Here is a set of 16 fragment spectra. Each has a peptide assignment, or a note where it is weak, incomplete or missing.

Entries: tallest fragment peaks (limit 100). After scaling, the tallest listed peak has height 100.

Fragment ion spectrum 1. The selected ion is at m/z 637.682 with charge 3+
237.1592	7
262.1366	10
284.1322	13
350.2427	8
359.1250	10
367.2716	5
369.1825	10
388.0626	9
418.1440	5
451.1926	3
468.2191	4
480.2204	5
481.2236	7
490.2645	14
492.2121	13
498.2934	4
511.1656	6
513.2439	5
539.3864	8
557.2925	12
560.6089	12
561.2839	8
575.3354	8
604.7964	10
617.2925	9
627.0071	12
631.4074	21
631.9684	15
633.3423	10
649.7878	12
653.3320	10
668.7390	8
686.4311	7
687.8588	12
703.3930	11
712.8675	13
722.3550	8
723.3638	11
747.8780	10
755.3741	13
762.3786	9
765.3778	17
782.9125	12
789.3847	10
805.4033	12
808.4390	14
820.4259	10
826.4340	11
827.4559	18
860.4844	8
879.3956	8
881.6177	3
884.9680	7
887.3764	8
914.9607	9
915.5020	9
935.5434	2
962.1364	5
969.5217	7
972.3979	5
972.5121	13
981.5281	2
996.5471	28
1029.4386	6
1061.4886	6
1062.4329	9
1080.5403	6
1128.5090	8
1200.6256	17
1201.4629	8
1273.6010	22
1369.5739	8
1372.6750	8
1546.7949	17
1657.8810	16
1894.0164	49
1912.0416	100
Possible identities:
1. [+26.0157]-KVITAFNDGLNHLDSLK | likely, 75%
2. something else | long shot, 25%
Annotation:
575.3354  y(5)
826.4340  y(7)
996.5471  y(9)
1372.6750  y(12)
722.3550  y(13)++
1657.8810  y(15)
367.2716  b(3)
686.4311  b(6)
915.5020  b(8)
972.5121  b(9)
782.9125  b(14)++
808.4390  y(7)-H2O
490.2645  y(9)-NH3++
604.7964  y(11)-NH3++
820.4259  y(15)-H2O++
237.1592  b(2)-NH3
350.2427  b(3)-NH3
1546.7949  b(14)-H2O
480.2204  int(NHLD)

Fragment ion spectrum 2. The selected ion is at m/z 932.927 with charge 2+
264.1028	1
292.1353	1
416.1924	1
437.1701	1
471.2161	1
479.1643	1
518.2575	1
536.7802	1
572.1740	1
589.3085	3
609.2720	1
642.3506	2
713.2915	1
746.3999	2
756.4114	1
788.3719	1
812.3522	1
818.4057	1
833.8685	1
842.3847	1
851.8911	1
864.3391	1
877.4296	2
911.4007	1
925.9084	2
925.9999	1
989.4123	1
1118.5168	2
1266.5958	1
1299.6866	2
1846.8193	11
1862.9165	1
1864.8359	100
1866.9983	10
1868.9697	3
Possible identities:
1. [+26.0157]-HQYYNQEWTLWDR | long shot, 35%
2. something else | likely, 65%
Annotation:
589.3085  y(4)
292.1353  b(2)
989.4123  b(7)
842.3847  y(12)-H2O++
1864.8359  precursor

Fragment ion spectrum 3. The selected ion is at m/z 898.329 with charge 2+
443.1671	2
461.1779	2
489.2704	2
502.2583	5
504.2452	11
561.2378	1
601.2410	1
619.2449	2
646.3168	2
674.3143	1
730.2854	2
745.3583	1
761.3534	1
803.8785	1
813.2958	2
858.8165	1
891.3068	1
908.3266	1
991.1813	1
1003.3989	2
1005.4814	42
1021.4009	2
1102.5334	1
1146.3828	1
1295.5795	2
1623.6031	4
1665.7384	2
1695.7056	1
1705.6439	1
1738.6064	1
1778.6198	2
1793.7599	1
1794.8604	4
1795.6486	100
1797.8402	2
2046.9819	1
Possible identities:
1. GDC[+57.0215]VEC[+57.0215]MAC[+57.0215]SDNTVR with a sodium ion in place of a proton (+21.982 Da) (unlocalised) | toss-up, 40%
2. something else | toss-up, 60%
Annotation:
489.2704  y(4)
1623.6031  y(13)
1738.6064  y(14)
674.3143  y(6)-NH3
1795.6486  precursor

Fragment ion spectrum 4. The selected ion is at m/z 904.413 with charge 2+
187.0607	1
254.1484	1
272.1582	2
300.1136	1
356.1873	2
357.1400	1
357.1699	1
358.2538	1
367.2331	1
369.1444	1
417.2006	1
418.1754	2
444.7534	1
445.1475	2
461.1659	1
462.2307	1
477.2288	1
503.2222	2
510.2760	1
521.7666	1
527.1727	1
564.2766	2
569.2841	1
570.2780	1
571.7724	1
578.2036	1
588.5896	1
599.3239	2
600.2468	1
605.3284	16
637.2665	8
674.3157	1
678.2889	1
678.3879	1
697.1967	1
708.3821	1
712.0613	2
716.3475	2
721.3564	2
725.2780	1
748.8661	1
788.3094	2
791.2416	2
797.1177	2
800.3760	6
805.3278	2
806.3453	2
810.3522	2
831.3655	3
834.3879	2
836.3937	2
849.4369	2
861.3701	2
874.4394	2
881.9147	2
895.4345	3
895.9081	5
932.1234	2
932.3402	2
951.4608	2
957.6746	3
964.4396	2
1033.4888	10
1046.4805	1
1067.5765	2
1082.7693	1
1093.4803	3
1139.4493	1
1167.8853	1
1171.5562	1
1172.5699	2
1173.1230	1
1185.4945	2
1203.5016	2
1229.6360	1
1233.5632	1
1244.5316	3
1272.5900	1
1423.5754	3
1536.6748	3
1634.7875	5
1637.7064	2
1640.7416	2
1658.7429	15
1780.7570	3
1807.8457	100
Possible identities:
1. VATLN[+0.9840]SEEENDPPTYK | toss-up, 60%
2. VATLNSEEEN[+0.9840]DPPTYK | long shot, 10%
3. something else | long shot, 30%
Positional isomers that this scan does not fully resolve.
Annotation (best match):
605.3284  y(5)
834.3879  y(7)
1423.5754  y(12)
1536.6748  y(13)
1637.7064  y(14)
272.1582  b(3)
716.3475  b(7)
1203.5016  b(11)
810.3522  y(14)-H2O++
254.1484  b(3)-H2O
367.2331  b(4)-H2O
569.2841  b(6)-H2O
570.2780  b(6)-NH3
1185.4945  b(11)-H2O
895.9081  precursor-NH3++

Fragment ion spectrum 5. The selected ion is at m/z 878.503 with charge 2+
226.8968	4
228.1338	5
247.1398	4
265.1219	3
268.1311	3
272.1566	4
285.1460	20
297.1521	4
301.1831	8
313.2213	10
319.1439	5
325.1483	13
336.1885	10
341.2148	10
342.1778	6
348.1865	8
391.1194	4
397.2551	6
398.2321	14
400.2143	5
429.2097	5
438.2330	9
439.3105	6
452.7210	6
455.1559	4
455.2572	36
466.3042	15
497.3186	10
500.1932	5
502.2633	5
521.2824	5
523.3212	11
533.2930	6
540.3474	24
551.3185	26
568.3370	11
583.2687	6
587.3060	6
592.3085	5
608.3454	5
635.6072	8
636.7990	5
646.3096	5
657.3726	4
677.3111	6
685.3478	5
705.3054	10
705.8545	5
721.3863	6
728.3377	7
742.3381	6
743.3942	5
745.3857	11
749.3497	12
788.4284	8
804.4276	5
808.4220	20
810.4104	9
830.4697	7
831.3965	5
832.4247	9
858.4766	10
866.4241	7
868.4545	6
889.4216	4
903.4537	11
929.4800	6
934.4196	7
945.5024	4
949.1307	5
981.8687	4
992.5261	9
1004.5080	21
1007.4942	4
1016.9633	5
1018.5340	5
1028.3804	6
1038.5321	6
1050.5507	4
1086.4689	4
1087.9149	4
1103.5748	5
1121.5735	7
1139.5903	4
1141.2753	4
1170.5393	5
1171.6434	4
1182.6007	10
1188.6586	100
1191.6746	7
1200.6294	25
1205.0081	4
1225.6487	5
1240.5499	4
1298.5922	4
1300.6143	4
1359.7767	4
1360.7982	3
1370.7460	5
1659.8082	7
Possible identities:
1. NLGIGIPVLASNYISPK | likely, 80%
2. something else | long shot, 20%
Annotation:
721.3863  y(6)
808.4220  y(7)
992.5261  y(9)
1188.6586  y(11)
228.1338  b(2)
398.2321  b(4)
455.2572  b(5)
568.3370  b(6)
1171.6434  y(11)-NH3
268.1311  b(3)-NH3
438.2330  b(5)-NH3
551.3185  b(6)-NH3
540.3474  a(6)
272.1566  int(LAS)
341.2148  int(LGIG)

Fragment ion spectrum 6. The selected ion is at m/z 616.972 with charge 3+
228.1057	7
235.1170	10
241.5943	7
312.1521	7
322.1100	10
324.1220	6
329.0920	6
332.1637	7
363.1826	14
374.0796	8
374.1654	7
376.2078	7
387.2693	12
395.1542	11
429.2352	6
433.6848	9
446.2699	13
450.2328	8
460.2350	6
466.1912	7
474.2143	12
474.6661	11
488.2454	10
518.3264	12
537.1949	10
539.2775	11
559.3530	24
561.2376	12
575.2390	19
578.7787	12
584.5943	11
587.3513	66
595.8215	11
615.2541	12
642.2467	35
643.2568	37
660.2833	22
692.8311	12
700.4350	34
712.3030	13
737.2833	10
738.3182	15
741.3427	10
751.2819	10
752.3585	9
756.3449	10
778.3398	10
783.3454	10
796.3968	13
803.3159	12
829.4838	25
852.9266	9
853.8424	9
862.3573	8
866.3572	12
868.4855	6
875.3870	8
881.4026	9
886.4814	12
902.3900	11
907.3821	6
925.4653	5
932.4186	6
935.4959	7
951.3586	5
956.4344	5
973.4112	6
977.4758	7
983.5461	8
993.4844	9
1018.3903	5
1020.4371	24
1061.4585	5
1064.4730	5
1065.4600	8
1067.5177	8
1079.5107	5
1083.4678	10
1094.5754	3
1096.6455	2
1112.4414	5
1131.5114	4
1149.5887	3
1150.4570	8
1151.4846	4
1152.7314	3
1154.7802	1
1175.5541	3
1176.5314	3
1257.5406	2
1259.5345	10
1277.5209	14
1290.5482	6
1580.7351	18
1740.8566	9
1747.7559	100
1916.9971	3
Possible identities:
1. GSDHSASLE[-18.0106]PGELAELVR | long shot, 35%
2. something else | likely, 65%
Annotation:
387.2693  y(3)
587.3513  y(5)
700.4350  y(6)
829.4838  y(7)
983.5461  y(9)
1094.5754  y(10)
852.9266  y(16)++
642.2467  b(7)
866.3572  b(9)
433.6848  b(9)++
1020.4371  b(11)
575.2390  b(12)++
868.4855  y(8)-H2O
539.2775  y(10)-NH3++
595.8215  y(11)-NH3++
537.1949  b(6)-H2O
312.1521  int(SLE[-18.0106])
395.1542  int(E[-18.0106]PGE)

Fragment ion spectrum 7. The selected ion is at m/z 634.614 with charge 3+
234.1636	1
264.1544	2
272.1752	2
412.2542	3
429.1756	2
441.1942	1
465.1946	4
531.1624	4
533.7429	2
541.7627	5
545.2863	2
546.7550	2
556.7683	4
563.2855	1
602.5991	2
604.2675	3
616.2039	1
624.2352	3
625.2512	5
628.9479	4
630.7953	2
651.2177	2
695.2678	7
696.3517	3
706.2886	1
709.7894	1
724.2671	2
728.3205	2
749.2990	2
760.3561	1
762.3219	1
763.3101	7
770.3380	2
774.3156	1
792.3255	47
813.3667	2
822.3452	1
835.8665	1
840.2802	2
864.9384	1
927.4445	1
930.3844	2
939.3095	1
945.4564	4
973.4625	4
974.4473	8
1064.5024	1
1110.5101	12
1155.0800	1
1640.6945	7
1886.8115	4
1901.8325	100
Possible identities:
1. EYRPC[+57.0215]GPLHPASC[+57.0215]N[+0.9840]SR | very likely, 85%
2. something else | long shot, 15%
Annotation:
624.2352  y(5)
695.2678  y(6)
792.3255  y(7)
465.1946  y(8)++
706.2886  b(5)
763.3101  b(6)
973.4625  b(8)
1110.5101  b(9)
1640.6945  b(14)
774.3156  y(7)-H2O
546.7550  b(9)-H2O++
630.7953  b(11)-H2O++
945.4564  a(8)
628.9479  precursor-NH3+++
1901.8325  precursor

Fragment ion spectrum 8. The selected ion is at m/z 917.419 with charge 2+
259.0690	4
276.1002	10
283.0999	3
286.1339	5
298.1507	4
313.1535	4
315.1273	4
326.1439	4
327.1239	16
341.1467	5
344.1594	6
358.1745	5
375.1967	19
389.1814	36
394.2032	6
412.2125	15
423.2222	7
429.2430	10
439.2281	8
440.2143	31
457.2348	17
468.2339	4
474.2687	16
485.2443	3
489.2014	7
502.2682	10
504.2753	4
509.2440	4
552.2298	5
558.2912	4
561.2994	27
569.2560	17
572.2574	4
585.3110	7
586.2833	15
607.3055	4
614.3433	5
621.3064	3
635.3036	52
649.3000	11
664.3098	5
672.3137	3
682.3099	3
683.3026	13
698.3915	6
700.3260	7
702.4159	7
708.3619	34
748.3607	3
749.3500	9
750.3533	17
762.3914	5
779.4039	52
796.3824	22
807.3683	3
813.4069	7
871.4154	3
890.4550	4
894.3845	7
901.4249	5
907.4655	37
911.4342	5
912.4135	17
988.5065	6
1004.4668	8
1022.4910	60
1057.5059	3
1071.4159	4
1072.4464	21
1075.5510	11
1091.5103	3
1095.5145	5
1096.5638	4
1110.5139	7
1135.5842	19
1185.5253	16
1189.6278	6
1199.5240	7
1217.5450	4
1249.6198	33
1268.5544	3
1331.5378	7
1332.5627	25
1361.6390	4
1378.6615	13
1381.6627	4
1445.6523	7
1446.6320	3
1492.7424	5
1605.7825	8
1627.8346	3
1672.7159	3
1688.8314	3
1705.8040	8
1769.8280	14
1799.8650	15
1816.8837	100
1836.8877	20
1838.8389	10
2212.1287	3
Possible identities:
1. MQLIM[+31.9898]LC[+57.0215]YNPDFEK | toss-up, 40%
2. something else | toss-up, 60%
Annotation:
423.2222  y(3)
635.3036  y(5)
749.3500  y(6)
912.4135  y(7)
1072.4464  y(8)
1185.5253  y(9)
649.3000  b(5)
762.3914  b(6)
1199.5240  b(9)
894.3845  y(7)-H2O
1331.5378  y(10)-NH3
621.3064  a(5)

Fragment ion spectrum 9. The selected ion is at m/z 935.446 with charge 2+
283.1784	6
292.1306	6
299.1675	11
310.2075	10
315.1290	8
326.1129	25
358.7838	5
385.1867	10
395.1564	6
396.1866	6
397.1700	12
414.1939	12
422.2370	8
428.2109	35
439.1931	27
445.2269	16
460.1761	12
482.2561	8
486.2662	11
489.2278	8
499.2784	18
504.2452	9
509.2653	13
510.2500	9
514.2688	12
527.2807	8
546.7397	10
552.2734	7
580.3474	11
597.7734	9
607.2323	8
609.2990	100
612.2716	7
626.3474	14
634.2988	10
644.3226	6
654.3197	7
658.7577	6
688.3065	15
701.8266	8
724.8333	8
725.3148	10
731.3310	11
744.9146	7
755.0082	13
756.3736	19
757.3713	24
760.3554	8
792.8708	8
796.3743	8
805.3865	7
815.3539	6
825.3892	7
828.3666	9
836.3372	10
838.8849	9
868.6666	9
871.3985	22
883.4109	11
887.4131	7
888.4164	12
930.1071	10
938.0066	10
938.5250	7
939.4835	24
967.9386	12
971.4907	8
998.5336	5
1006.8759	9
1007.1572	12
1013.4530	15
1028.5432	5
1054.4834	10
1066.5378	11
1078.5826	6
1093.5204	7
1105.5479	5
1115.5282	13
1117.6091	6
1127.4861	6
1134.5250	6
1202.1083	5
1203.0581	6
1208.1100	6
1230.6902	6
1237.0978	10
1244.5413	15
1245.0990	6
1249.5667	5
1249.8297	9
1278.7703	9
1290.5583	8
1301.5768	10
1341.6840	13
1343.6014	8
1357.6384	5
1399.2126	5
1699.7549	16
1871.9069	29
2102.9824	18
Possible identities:
1. LGQEVVC[+57.0215]NVDFGLIC[+47.9847]R | very likely, 85%
2. something else | long shot, 15%
Annotation:
326.1129  y(2)
439.1931  y(3)
552.2734  y(4)
609.2990  y(5)
756.3736  y(6)
871.3985  y(7)
1244.5413  y(10)
1343.6014  y(11)
1699.7549  y(14)
299.1675  b(3)
428.2109  b(4)
527.2807  b(5)
626.3474  b(6)
509.2653  b(5)-H2O
510.2500  b(5)-NH3
883.4109  b(8)-NH3
1301.5768  b(12)-NH3
315.1290  int(GQE)
414.1939  int(GQEV)

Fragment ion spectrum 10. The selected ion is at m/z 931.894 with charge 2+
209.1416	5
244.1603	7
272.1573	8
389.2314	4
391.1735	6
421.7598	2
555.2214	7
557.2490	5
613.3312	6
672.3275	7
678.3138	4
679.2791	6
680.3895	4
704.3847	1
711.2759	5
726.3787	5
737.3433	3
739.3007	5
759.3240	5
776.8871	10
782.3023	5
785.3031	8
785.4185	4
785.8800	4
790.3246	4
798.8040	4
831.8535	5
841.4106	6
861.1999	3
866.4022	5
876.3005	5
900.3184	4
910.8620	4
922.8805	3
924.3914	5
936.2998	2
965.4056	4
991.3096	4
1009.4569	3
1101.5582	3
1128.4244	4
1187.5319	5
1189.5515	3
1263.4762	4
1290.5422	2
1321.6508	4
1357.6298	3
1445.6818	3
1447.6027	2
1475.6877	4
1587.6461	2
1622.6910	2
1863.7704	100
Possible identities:
1. EAVC[+57.0215]IVLSDDTC[+57.0215]SDEK and a sodium ion in place of a proton (+21.982 Da), position not fixed by the fragments | toss-up, 40%
2. something else | toss-up, 60%
Annotation:
391.1735  y(3)
739.3007  y(6)
991.3096  y(8)
782.3023  y(13)++
831.8535  y(14)++
672.3275  b(6)
785.4185  b(7)
1009.4569  b(9)
1587.6461  b(14)
272.1573  a(3)
922.8805  precursor-H2O++

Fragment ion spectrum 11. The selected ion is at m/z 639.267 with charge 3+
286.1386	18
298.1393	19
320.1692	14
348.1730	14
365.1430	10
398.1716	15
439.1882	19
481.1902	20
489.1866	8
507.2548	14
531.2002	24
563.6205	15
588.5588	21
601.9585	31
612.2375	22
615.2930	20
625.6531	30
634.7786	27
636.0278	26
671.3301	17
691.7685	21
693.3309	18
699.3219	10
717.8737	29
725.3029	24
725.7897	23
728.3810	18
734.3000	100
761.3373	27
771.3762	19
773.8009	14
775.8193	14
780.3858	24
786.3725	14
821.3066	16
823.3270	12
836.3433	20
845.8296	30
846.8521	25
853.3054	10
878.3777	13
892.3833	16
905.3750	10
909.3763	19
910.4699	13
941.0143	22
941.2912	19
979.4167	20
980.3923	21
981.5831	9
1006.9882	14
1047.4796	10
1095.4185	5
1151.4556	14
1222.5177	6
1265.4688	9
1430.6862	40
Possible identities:
1. VEGYSGTAGDSMNYHN[+0.9840]GR | likely, 65%
2. VEGYSGTAGDSMN[+0.9840]YHNGR | long shot, 20%
3. something else | long shot, 15%
Positional isomers that this scan does not fully resolve.
Annotation (best match):
761.3373  y(6)
892.3833  y(7)
979.4167  y(8)
1151.4556  y(10)
734.3000  y(14)++
286.1386  b(3)
725.3029  y(14)-H2O++
725.7897  y(14)-NH3++

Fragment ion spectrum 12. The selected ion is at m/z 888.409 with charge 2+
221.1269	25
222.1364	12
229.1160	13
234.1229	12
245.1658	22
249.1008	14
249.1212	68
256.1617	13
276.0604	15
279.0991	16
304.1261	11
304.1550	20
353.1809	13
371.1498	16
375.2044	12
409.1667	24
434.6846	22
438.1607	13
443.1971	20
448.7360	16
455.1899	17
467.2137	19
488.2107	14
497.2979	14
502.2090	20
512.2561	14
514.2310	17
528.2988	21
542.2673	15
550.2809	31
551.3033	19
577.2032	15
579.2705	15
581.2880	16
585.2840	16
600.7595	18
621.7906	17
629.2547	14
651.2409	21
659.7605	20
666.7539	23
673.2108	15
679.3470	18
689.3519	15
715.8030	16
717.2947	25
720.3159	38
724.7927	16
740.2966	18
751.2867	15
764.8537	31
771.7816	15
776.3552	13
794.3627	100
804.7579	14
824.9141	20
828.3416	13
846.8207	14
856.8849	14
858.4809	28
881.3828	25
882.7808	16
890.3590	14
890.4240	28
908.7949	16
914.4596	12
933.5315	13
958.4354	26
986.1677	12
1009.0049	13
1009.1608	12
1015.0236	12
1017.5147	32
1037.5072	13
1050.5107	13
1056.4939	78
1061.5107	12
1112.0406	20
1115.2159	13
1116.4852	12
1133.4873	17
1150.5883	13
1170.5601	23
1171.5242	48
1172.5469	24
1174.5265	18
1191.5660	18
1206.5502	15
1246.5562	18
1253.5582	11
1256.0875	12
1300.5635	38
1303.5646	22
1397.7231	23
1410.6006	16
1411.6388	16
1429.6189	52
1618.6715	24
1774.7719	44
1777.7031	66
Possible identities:
1. TFVQEN[+0.9840]VYDEFVER | very likely, 90%
Annotation:
794.3627  y(6)
1056.4939  y(8)
1171.5242  y(9)
1300.5635  y(10)
249.1212  b(2)
720.3159  b(6)
776.3552  y(6)-H2O
1410.6006  y(11)-H2O
221.1269  a(2)

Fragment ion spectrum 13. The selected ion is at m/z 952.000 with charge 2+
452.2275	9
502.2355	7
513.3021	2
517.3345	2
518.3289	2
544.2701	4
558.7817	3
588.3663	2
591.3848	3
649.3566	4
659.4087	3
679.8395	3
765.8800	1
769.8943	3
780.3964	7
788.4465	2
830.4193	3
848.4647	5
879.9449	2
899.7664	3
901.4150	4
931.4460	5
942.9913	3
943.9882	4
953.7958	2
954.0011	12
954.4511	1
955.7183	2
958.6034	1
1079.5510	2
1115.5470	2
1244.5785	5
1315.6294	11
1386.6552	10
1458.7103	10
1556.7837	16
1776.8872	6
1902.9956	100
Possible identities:
1. AHSRPVGHC[+57.0215]LEAAAVLSK | very likely, 90%
Annotation:
517.3345  y(5)
588.3663  y(6)
659.4087  y(7)
788.4465  y(8)
452.2275  b(4)
1115.5470  b(10)
1244.5785  b(11)
1315.6294  b(12)
1386.6552  b(13)
1556.7837  b(15)
769.8943  b(15)-H2O++
942.9913  precursor-H2O++
1902.9956  precursor

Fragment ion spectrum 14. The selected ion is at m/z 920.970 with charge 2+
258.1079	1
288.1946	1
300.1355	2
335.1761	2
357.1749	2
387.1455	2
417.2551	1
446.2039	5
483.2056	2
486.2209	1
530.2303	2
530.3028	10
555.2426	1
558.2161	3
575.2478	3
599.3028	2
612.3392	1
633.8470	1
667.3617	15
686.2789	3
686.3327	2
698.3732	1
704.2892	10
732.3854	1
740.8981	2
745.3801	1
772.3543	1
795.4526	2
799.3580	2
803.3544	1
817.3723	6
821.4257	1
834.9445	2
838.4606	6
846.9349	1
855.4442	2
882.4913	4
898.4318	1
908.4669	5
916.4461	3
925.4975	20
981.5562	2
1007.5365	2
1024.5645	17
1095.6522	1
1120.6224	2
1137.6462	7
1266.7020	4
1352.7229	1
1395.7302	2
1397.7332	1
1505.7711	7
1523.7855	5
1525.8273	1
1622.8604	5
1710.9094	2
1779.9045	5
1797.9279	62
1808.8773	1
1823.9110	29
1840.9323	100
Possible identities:
1. MSVQEEIVSK[+43.0058]HNQLR | very likely, 90%
Annotation:
530.3028  y(4)
667.3617  y(5)
838.4606  y(6)
925.4975  y(7)
1024.5645  y(8)
1137.6462  y(9)
1266.7020  y(10)
633.8470  y(10)++
1395.7302  y(11)
698.3732  y(11)++
1523.7855  y(12)
1622.8604  y(13)
855.4442  y(14)++
446.2039  b(4)
575.2478  b(5)
704.2892  b(6)
817.3723  b(7)
916.4461  b(8)
821.4257  y(6)-NH3
908.4669  y(7)-NH3
1007.5365  y(8)-NH3
1120.6224  y(9)-NH3
1505.7711  y(12)-H2O
846.9349  y(14)-NH3++
300.1355  b(3)-H2O
558.2161  b(5)-NH3
686.2789  b(6)-H2O
799.3580  b(7)-H2O
898.4318  b(8)-H2O
1840.9323  precursor
357.1749  int(VQE)
486.2209  int(VQEE)

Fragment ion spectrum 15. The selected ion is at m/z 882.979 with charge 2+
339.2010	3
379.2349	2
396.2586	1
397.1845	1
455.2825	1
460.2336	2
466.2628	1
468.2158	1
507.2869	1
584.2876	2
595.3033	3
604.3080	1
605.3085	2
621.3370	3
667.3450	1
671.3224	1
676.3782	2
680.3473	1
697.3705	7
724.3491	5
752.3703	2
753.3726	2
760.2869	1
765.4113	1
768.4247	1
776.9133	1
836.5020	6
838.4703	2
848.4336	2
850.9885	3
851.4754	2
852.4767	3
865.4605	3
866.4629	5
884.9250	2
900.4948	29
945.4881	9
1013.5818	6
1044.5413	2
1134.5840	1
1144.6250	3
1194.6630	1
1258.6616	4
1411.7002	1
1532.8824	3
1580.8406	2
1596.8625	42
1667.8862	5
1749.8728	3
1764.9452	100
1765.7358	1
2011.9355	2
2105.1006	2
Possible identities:
1. PAPLQNMLPSLM[+15.9949]APLR | likely, 70%
2. PAPLQNMLPSLMAP[+15.9949]LR | long shot, 10%
3. PAPLQNMLP[+15.9949]SLMAPLR | long shot, 10%
Positional isomers that this scan does not fully resolve.
Annotation (best match):
900.4948  y(8)
1013.5818  y(9)
1144.6250  y(10)
1258.6616  y(11)
1596.8625  y(14)
1667.8862  y(15)
379.2349  b(4)
507.2869  b(5)
621.3370  b(6)
752.3703  b(7)
865.4605  b(8)
836.5020  y(8)-CH4SO
1194.6630  y(11)-CH4SO
604.3080  b(6)-NH3
848.4336  b(8)-NH3
945.4881  b(9)-NH3
1764.9452  precursor
339.2010  int(PLQ)
584.2876  int(PLQNM)
697.3705  int(PLQNML)

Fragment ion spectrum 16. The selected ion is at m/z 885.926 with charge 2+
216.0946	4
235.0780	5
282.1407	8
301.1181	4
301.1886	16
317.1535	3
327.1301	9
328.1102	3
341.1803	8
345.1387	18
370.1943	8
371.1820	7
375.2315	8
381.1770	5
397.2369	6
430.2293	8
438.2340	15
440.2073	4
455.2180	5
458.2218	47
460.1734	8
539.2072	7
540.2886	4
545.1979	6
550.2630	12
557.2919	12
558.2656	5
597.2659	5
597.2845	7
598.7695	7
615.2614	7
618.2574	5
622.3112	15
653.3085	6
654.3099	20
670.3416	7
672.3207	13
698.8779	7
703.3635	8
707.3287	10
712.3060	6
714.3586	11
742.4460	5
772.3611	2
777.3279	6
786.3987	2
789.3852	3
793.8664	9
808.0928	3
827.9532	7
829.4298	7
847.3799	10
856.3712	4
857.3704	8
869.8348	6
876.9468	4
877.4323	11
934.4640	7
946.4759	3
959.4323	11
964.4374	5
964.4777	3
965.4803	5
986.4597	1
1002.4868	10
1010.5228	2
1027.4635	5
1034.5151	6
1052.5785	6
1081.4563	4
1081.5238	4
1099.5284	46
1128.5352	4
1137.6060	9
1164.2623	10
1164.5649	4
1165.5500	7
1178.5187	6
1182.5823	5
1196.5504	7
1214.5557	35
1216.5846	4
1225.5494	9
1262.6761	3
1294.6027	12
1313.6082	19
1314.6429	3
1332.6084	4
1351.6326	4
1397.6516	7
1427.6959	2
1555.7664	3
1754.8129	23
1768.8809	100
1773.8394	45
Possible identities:
1. NTELVDPSFQW[+15.9949]HGPK | likely, 65%
2. NTELVDP[+15.9949]SFQWHGPK | long shot, 5%
3. something else | long shot, 30%
Positional isomers that this scan does not fully resolve.
Annotation (best match):
301.1886  y(3)
1002.4868  y(8)
1099.5284  y(9)
550.2630  y(9)++
1214.5557  y(10)
1313.6082  y(11)
1555.7664  y(13)
216.0946  b(2)
345.1387  b(3)
458.2218  b(4)
557.2919  b(5)
672.3207  b(6)
1081.5238  y(9)-H2O
1196.5504  y(10)-H2O
598.7695  y(10)-H2O++
327.1301  b(3)-H2O
328.1102  b(3)-NH3
440.2073  b(4)-H2O
654.3099  b(6)-H2O
986.4597  b(9)-NH3
430.2293  a(4)
615.2614  int(FQW[+15.9949]H)

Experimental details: The sample derives from Mus musculus. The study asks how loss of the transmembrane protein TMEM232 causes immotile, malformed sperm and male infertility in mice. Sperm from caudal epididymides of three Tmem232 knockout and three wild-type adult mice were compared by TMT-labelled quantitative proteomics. Digestion protease: trypsin. Data acquired on timsTOF Pro. Where isotope peaks gave a fragment's charge, it was converted to its singly charged m/z.